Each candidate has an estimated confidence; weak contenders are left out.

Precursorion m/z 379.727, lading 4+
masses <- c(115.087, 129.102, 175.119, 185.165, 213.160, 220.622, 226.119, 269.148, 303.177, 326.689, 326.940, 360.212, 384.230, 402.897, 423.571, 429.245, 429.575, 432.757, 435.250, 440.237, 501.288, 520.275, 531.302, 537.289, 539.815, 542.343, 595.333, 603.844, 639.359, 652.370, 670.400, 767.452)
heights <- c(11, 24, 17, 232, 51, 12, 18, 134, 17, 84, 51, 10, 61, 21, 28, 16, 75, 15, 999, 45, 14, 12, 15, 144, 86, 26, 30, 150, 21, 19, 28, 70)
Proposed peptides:
1) VIPQSRVAKPHQR - 0.99
Mods: none; Chemical formula: C66H114N24O17; Intensity explained: 85%; Bonds covered: 7 of 12; Precursor neutral mass: 1514.879 Da; Order not shown by the fragments: V1-I2, S5-K9
What each peak is: y1 175.119; a2 185.165; b2 213.160; y3++ 220.622; int(PQ) 226.119; y4++ 269.148; y2 303.177; y11++++ 326.689; y11++++ 13C 326.940; y9+++ 360.212; y10+++ 402.897; y11+++ 435.250; y3 440.237; y9-NH3++ 531.302; y4 537.289; y9++ 539.815; y10-NH3++ 595.333; y10++ 603.844; int(PQSRVA) 639.359; y11++ 652.370

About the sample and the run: Recorded for this sample: run type: standard. Fragmentation used: HCD. Source: synthetic peptides.